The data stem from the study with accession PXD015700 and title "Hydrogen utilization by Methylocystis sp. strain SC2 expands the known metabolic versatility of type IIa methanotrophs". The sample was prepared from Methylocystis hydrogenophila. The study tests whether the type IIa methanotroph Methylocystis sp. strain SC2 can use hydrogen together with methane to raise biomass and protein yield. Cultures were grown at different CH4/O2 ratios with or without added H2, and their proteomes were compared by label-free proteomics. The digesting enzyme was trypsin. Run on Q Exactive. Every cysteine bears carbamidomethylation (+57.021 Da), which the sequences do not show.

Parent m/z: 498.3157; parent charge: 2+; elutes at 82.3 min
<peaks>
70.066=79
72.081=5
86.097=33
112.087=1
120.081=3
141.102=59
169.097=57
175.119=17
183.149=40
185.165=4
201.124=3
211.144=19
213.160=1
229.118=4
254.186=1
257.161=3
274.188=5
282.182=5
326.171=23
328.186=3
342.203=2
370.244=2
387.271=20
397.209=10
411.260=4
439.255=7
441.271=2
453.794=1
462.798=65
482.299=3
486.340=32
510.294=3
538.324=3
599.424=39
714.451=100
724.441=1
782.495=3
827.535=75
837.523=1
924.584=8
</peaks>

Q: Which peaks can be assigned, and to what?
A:
y1 175.119
y2 274.188
y3 387.271
y4 486.340
y5 599.424
y6 714.451
y7 827.535
y8 924.584
y8(2+) 462.798
b2 169.097
b3 282.182
b4 397.209
b5 510.294
y2-NH3 257.161
y3-NH3 370.244
y8-H2O(2+) 453.794
a2 141.102
a3 254.186
a5 482.299
int. PL-CO 183.149
int. LV-CO 185.165
int. LD-CO 201.124
int. PL 211.144
int. LV 213.160
int. LD 229.118
int. PLD 326.171
int. DLV 328.186
int. LDL 342.203
int. PLDL 439.255
int. LDLV 441.271
int. PLDLV 538.324
P immonium 70.066
V immonium 72.081
L/I immonium 86.097
R-NH3 immonium 112.087

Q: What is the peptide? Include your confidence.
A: APLDLVLVR
Confidence in the match: 0.99

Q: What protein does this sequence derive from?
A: Phosphoribosyltransferase (F7D13_04720, A0ABX6EFL1, Methylocystis rosea), residues 47 to 55 (not unique: other genes encoding it, 1).

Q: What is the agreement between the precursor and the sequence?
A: The calculated value is m/z 498.3160, and the resulting error is -0.7 ppm.